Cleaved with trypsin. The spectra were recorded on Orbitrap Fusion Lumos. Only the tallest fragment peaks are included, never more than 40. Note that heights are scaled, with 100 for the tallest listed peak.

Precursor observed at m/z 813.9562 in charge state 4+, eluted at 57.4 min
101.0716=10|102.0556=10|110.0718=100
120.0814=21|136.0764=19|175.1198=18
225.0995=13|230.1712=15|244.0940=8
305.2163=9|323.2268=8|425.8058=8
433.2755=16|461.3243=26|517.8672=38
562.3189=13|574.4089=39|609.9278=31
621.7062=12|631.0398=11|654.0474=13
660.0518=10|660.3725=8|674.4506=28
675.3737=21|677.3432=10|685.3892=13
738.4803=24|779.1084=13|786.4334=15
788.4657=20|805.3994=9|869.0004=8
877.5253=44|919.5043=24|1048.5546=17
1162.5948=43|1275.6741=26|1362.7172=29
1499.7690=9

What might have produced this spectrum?
[+304.2071]-K[+304.2071]LAILAEQYDHSINEMLSTQALR, probability 0.99

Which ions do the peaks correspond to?
101.0716,immonium Q
102.0556,immonium E
110.0718,immonium H
136.0764,immonium Y
175.1198,y1
225.0995,HS internal
244.0940,NE internal
305.2163,tag ion
425.8058,b2 2+
461.3243,b3 2+
517.8672,b4 2+
574.4089,b5 2+
609.9278,b6 2+
631.0398,b11 3+
660.0518,b12 3+
674.4506,b7 2+
738.4803,b8 2+
788.4657,y7
877.5253,b10 2+
919.5043,y8
1048.5546,y9
1162.5948,y10
1275.6741,y11
1362.7172,y12
1499.7690,y13

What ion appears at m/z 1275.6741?
m/z 1275.6741 is identified as y11, representing the last 11 residues (INEMLSTQALR), charge 1+.